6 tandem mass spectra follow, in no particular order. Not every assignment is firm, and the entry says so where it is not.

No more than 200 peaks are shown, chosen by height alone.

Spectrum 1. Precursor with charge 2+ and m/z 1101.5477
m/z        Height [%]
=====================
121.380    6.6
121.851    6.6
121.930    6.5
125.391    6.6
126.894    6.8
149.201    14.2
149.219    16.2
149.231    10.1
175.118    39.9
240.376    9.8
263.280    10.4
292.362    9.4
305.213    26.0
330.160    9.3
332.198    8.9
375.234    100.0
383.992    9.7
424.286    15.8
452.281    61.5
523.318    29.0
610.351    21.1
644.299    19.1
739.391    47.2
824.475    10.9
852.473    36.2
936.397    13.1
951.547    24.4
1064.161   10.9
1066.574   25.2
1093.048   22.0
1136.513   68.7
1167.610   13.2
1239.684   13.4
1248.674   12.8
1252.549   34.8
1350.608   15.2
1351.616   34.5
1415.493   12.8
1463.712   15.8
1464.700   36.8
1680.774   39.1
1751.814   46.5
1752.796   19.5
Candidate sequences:
  [+304.2071]-FASEIVDTVYED[-18.0106]GDSIR, uncertain, 45%
  [+304.2071]-FASEIVDTVYEDGD[-18.0106]SIR, uncertain, 45%
Taxon: Mus musculus
Peaks accounted for, taking the likeliest candidate: y1 (175.118), whole tag (305.213), y3 (375.234), a1 (424.286), b1 (452.281), b2 (523.318), b3 (610.351), y6 (644.299), b4 (739.391), a5 (824.475), b5 (852.473), y8 (936.397), b6 (951.547), b7 (1066.574), y10 (1136.513), b8 (1167.610), b9-18 (1248.674), y12 (1350.608), y13 (1463.712)

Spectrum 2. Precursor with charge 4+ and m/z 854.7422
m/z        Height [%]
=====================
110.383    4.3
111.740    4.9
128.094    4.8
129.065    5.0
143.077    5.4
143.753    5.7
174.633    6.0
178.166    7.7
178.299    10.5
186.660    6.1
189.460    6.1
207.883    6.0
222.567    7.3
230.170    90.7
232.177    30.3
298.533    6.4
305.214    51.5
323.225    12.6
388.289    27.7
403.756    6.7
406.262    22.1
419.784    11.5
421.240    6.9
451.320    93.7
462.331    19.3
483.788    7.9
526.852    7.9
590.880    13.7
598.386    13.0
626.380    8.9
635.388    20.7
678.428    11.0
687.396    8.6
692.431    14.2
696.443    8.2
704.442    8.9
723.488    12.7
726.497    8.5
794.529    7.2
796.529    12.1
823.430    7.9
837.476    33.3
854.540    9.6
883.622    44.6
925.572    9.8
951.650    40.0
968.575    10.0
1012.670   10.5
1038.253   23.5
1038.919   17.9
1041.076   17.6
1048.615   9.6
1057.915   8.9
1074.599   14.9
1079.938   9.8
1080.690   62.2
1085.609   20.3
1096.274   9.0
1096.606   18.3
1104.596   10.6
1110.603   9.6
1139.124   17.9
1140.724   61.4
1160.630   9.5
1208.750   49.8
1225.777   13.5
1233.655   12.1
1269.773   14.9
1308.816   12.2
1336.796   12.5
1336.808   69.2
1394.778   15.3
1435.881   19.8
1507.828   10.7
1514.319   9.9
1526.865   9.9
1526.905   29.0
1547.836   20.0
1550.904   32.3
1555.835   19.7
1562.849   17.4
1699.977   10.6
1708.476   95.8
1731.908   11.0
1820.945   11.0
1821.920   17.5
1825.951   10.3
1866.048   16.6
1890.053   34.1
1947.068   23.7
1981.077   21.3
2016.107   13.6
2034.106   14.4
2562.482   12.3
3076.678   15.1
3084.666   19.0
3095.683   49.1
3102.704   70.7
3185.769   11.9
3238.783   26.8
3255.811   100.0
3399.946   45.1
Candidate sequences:
  [+304.2071]-TK[+304.2071]LEQQVDD[-18.0106]LEGSLEQEK[+304.2071]K[+304.2071], uncertain, 45%
  [+304.2071]-TK[+304.2071]LEQQVDDLE[-18.0106]GSLEQEK[+304.2071]K[+304.2071], uncertain, 40%
Peaks accounted for, taking the likeliest candidate: whole tag (305.214), b1 (406.262), b2^2 (419.784), y1 (451.320), y5-18^2 (626.380), y5^2 (635.388), y2 (883.622), b3 (951.650), y3 (1012.670), b4 (1080.690), y14^2 (1104.596), y4 (1140.724), b5 (1208.750), y5 (1269.773), a6 (1308.816), b6 (1336.808), b7 (1435.881), y8 (1526.905), b8 (1550.904), precursor^2 (1708.476), y11 (1866.048), b11 (1890.053), b12 (1947.068), y12 (1981.077), b13-18 (2016.107), b13 (2034.106)

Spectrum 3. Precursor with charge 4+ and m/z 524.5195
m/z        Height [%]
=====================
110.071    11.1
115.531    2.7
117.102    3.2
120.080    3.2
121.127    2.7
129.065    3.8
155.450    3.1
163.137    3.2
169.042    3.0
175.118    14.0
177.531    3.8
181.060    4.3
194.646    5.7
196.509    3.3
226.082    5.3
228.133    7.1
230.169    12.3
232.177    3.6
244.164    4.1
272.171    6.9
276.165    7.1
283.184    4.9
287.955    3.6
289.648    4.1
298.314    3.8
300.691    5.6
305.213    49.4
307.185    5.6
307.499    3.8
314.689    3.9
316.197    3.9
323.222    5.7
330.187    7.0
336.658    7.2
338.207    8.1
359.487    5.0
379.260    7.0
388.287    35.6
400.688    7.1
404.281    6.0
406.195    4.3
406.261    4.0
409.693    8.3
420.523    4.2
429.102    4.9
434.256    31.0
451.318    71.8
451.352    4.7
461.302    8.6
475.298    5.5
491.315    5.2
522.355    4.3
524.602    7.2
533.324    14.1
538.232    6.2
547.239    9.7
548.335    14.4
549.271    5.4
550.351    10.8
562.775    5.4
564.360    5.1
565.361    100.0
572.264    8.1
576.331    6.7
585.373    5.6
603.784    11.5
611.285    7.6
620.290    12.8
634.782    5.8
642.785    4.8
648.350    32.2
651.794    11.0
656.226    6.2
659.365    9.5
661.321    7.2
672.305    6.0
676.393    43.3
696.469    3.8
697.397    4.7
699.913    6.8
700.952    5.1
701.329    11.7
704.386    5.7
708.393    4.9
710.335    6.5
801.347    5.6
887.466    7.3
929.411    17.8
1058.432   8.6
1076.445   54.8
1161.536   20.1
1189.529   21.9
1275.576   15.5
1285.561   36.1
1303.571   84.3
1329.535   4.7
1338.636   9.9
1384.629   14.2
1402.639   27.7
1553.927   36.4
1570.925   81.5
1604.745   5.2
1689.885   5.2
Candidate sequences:
  [+304.2071]-EVDEQM[+15.9949]LNVQNK[+304.2071] with an aluminium ion in place of three protons (+23.958 Da); the site is not settled, probable, 90%
Peaks accounted for: internal-LN (228.133), y2^2 (283.184), whole tag (305.213), a1 (406.261), b1 (434.256), y1 (451.318), b2 (533.324), y2-17 (548.335), y2 (565.361), b3 (672.305), y3-17 (676.393), b4 (801.347), b5 (929.411), b6-18 (1058.432), b6 (1076.445), a7 (1161.536), b7 (1189.529), a8 (1275.576), b8-18 (1285.561), b8 (1303.571), b9-64 (1338.636), b9-18 (1384.629), b9 (1402.639)

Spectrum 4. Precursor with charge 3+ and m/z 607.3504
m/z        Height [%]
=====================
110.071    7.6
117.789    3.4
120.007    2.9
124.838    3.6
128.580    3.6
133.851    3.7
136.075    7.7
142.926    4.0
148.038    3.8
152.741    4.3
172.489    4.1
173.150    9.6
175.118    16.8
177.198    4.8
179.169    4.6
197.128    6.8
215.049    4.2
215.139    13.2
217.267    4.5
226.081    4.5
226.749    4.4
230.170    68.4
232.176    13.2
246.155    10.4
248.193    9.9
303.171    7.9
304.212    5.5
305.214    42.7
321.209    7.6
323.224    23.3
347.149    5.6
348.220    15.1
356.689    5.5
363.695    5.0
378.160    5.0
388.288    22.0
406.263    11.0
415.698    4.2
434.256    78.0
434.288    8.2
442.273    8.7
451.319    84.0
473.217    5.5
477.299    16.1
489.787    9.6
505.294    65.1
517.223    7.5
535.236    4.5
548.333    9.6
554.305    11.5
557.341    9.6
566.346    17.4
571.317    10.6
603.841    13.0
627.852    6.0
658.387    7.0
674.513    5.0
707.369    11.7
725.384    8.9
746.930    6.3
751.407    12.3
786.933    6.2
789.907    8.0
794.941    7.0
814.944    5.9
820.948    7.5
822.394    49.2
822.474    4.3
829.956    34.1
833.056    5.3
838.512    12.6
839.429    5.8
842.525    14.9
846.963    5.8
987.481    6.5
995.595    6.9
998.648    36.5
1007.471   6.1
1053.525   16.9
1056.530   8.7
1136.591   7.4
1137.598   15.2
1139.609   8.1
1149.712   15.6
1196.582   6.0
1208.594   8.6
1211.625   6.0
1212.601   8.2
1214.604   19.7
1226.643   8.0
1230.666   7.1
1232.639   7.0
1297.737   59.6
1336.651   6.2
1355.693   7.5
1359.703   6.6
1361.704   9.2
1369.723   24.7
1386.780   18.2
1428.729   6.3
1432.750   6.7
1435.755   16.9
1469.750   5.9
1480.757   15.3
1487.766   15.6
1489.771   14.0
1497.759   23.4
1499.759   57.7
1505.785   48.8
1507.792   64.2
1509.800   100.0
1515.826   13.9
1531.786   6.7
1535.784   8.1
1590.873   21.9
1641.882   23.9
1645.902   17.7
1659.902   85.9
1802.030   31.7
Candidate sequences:
  [+304.2071]-EAW[+15.9949]DK[+304.2071]DK[+304.2071], probable, 90%
Taxon: Mus musculus
Peaks accounted for: whole tag (305.214), a1 (406.263), b1 (434.256), y1 (451.319), a2 (477.299), b2 (505.294), y2-18 (548.333), y4^2 (557.341), y2 (566.346), b5^2 (627.852), b3 (707.369), b4 (822.394), y3 (998.648), y5-18 (1297.737), b6 (1369.723), y6 (1386.780)

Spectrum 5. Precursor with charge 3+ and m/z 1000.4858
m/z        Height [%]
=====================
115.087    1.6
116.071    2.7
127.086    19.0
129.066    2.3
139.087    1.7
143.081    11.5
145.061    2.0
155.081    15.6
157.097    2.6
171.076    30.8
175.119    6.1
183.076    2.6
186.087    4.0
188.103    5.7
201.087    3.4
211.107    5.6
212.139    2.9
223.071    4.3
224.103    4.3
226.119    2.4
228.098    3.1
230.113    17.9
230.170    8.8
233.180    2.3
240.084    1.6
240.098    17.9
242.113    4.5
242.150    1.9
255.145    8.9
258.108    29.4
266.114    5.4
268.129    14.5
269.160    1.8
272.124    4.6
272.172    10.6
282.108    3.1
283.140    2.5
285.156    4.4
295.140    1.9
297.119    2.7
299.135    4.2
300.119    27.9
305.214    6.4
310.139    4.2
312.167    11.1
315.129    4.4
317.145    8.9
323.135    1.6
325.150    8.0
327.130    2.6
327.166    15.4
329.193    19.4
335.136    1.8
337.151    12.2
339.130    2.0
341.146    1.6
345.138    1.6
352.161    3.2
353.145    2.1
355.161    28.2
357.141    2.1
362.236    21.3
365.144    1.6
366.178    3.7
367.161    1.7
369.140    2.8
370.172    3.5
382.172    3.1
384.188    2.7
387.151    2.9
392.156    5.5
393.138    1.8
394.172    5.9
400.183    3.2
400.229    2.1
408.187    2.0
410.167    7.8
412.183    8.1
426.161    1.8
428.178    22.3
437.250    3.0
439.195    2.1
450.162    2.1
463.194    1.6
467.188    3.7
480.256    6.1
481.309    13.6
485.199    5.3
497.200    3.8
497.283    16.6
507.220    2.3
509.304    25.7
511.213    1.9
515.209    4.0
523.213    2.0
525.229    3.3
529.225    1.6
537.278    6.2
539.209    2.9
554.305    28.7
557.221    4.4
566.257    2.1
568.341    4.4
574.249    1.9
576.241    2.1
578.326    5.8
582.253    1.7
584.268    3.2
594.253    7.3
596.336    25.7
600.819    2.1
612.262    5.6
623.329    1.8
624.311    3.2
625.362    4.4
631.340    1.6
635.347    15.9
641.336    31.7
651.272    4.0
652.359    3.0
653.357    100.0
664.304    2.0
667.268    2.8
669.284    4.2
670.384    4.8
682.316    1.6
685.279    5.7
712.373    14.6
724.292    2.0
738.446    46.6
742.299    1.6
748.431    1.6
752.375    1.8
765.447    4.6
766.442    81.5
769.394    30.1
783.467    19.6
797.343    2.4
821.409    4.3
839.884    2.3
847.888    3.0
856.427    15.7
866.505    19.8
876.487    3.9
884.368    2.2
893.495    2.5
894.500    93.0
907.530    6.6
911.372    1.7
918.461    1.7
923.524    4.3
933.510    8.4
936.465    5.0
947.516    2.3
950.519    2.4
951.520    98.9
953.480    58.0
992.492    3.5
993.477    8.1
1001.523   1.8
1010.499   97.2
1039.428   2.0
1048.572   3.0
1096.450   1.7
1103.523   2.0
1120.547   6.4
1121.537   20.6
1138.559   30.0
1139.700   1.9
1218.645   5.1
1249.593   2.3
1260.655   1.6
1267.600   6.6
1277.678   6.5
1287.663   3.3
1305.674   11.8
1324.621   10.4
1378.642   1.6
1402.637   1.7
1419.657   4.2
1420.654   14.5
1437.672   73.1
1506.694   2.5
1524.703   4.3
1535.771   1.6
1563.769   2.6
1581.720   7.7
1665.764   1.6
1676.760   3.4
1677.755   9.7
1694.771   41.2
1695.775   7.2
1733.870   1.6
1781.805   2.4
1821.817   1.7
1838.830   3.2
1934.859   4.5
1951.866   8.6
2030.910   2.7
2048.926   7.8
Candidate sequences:
  [+304.2071]-GFSGLQGPP[+15.9949]GSP[+15.9949]GSP[+15.9949]GEQGPSGASGPAGPR, favoured, 70%
Peaks accounted for: internal-GP-28 (127.086), internal-GA (129.066), internal-P[+15.9949]G-28 (143.081), internal-SG (145.061), internal-GP (155.081), internal-P[+15.9949]G (171.076), y1 (175.119), internal-SP[+15.9949]-18 (183.076), internal-QG (186.087), internal-SP[+15.9949] (201.087), internal-PP[+15.9949] (211.107), internal-GPS-18 (224.103), internal-GPA (226.119), internal-EQ-28 (230.113), internal-EQ-18 (240.098), internal-GPS (242.113), internal-LQ (242.150), y2-17 (255.145), internal-EQ (258.108), internal-GPP[+15.9949] (268.129), y2 (272.172), internal-P[+15.9949]GE-18 (282.108), internal-QGP (283.140), internal-GEQ-18 (297.119), internal-GPSG (299.135), internal-P[+15.9949]GE (300.119), whole tag (305.214), y3-17 (312.167), internal-GEQ (315.129), internal-GPP[+15.9949]G (325.150), y3 (329.193), internal-SP[+15.9949]GS (345.138), internal-PP[+15.9949]GS (355.161), b1 (362.236), internal-QGPS (370.172), internal-SP[+15.9949]GE (387.151), internal-PSGAS (400.183), y4 (400.229), internal-EQGP (412.183), internal-P[+15.9949]GEQ (428.178), y5-17 (480.256), a2 (481.309), internal-P[+15.9949]GEQG (485.199), y5 (497.283), b2 (509.304), internal-P[+15.9949]GSP[+15.9949]GS (515.209), internal-PP[+15.9949]GSP[+15.9949]G (525.229), y6-17 (537.278), y6 (554.305), internal-P[+15.9949]GSP[+15.9949]GE (557.221), a3 (568.341), b3-18 (578.326), internal-P[+15.9949]GEQGP (582.253), b3 (596.336), y7-18 (623.329), y7-17 (624.311), a4 (625.362), b4-18 (635.347), y7 (641.336), b4 (653.357), y8 (712.373), a5 (738.446), b5-18 (748.431), y9-17 (752.375), b5 (766.442), y9 (769.394), y19^2 (847.888), y10 (856.427), a6 (866.505), b6-18 (876.487), b6 (894.500), a7 (923.524), b7-18 (933.510), b7 (951.520), y11 (953.480), y12-18 (992.492), y12-17 (993.477), y12 (1010.499), b8 (1048.572), y13-18 (1120.547), y13-17 (1121.537), y13 (1138.559), b10 (1218.645), y14-18 (1249.593), y14 (1267.600), a11 (1277.678), b11-18 (1287.663), b11 (1305.674), y15 (1324.621), y16-18 (1419.657), y16-17 (1420.654), y16 (1437.672), y17-18 (1506.694), y17 (1524.703), y18 (1581.720), y19-18 (1676.760), y19-17 (1677.755), y19 (1694.771), y19 iso1 (1695.775), y20 (1781.805), y21 (1838.830), y22-17 (1934.859), y22 (1951.866), y23-18 (2030.910), y23 (2048.926)

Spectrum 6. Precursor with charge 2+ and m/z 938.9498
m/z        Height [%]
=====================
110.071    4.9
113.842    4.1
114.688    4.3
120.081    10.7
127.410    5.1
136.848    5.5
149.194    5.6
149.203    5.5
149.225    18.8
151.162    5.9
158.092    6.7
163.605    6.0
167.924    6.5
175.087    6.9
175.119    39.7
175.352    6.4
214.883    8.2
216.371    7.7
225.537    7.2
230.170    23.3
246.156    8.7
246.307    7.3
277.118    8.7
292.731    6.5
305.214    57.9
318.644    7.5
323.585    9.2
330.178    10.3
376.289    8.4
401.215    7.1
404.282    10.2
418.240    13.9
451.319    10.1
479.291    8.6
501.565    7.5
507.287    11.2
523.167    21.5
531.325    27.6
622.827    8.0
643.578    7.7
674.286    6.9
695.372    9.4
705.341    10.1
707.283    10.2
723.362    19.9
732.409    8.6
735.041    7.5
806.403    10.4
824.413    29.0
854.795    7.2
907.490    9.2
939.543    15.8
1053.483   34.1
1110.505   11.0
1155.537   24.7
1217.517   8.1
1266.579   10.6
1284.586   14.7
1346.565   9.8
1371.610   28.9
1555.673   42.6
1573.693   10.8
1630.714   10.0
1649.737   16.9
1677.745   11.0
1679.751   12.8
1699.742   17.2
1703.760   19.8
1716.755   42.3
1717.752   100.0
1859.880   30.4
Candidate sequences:
  [+304.2071]-W[+15.9949]SETPC[+45.9877]FEIATAR, uncertain, 40%
Peaks accounted for: imm. F (120.081), y1-17 (158.092), y1 (175.119), y2 (246.156), whole tag (305.214), y3-17 (330.178), y4-17 (401.215), y4 (418.240), a1 (479.291), b1 (507.287), internal-PC[+45.9877]FE (523.167), y5 (531.325), a3 (695.372), b3 (723.362), b4-18 (806.403), b4 (824.413), y9 (1053.483), b7 (1217.517), b8 (1346.565)

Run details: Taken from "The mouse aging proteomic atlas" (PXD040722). The sample was obtained from Mus musculus. The protease here was trypsin. Tandem mass spectra were obtained on Orbitrap Fusion Lumos.